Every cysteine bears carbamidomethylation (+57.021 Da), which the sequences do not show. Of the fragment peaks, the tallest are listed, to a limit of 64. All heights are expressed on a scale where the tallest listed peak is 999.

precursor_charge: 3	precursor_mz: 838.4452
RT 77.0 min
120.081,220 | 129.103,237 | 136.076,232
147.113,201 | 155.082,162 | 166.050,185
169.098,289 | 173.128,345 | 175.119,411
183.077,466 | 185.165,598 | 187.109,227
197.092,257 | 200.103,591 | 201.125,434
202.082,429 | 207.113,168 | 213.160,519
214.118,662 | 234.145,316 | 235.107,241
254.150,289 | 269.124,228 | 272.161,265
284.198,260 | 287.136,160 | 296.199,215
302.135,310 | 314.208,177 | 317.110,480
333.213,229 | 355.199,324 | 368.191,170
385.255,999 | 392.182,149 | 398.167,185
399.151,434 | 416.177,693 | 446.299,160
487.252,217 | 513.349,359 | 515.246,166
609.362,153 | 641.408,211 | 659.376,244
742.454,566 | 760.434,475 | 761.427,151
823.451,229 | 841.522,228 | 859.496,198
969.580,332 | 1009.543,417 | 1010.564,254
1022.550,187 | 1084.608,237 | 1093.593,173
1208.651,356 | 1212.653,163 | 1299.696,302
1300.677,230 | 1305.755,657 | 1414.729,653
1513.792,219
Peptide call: VNSDVLTVATVN[Deamidated]SQDQVTQKPLR (0.95)
Modifications: deamidation on N12 | Elemental formula: C106H181N31O39 | Monoisotopic mass: 2512.3133 Da | Explained intensity: 44% | Bond coverage: 14 of 22 | Source protein: DNA-binding protein Fis (fis, B4EX21) | Stretches of unproven order: V1-N2, S3-D4, L6-T10, S13-Q14, P21-L22
Assigned peaks:
175.119  y(1)
197.092  b(2)-NH3
214.118  b(2)
254.150  internal TVA-H2O
272.161  internal TVA
296.199  internal VLT-H2O
302.135  internal SDV
314.208  internal VLT
317.110  internal NSD
385.255  y(3)
398.167  b(4)-H2O
399.151  b(4)-NH3
416.177  b(4)
487.252  a(5)
513.349  y(4)
515.246  b(5)
641.408  y(5)
742.454  y(6)
841.522  y(7)
969.580  y(8)
1084.608  y(9)
1299.696  y(11)
1414.729  y(12)
1513.792  y(13)

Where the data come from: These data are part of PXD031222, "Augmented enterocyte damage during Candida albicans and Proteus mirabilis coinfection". Species listed for the study: Candida albicans and Proteus mirabilis HI4320. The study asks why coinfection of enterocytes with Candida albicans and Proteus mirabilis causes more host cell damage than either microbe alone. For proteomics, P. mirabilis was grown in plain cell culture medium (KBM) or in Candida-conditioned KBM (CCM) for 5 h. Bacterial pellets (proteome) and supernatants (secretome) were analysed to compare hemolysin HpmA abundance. Conditions of this sample: strain: HI4320; medium: KBM cell culture medium; treatment: none (unconditioned medium); time: 5 h. Digestion of the proteins employed trypsin. The peptides were measured on Q Exactive HF.